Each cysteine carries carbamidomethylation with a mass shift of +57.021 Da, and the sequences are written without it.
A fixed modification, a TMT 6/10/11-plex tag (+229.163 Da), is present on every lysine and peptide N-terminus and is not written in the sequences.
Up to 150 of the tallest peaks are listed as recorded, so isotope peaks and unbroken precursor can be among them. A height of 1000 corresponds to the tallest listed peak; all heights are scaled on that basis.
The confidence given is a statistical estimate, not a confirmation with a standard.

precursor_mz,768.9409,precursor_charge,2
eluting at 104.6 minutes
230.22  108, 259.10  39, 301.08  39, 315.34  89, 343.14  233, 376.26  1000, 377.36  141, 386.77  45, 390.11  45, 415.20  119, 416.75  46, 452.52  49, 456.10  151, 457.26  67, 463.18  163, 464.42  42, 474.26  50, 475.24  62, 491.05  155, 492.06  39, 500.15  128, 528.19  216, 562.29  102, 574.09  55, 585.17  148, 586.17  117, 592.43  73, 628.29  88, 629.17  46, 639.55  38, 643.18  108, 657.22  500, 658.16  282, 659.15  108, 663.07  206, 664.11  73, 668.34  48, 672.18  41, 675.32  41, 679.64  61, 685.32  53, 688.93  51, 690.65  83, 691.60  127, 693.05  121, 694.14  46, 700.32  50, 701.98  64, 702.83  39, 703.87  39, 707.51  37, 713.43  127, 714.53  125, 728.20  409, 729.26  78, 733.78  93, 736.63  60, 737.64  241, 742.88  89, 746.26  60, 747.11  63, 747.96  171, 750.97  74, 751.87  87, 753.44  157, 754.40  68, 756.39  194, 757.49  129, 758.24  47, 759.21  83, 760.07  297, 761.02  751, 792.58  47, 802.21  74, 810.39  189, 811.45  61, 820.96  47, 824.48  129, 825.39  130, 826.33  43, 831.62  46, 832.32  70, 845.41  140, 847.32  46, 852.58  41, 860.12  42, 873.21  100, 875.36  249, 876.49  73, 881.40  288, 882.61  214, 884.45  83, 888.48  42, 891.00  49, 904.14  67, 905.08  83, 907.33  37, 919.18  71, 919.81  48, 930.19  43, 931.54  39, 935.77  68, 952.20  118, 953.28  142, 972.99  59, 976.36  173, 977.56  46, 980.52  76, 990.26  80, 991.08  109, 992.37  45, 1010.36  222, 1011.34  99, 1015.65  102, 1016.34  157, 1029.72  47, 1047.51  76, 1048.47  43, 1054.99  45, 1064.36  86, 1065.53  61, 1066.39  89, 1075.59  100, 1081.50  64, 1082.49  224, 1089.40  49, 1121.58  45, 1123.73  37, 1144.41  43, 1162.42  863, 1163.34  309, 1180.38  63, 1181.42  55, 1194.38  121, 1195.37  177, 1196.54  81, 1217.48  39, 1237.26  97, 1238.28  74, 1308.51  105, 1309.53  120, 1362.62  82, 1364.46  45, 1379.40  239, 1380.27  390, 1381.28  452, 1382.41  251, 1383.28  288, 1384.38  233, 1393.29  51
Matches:
1. LIEQMTESK (90%)
PTMs: only the fixed ones
Molecular formula: C61[13C]8H119N13[15N]2O21S
Monoisotopic mass: 1535.8635 Da
Bond coverage: 6 of 8
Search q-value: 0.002
Protein match: RAD50-interacting protein 1 (Rint1, Q8BZ36)
Protein's organism: Mus musculus
Neutral mass: 1535.867 Da
Annotated peaks: 315.34 a1 | 343.14 b1 | 376.26 y1 | 377.36 y1 isotope | 463.18 y2 | 592.43 y3 | 675.32 y4-18 | 713.43 b4 | 760.07 parent-18(2+) | 824.48 y5 | 1081.50 y7

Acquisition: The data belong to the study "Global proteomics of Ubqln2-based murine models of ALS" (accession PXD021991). Organisms in this study: Homo sapiens and Mus musculus. Conditions of this sample: material: hippocampus; tmt channels: Ubqln2 knockout and wild type littermates mixed; method: TMT10-plex SPS-MS3, Orbitrap Fusion; fraction: 8. The proteins had been digested by trypsin. How were the ions fragmented? By CID. Fragment masses are of low resolution, good to about 0.5 m/z.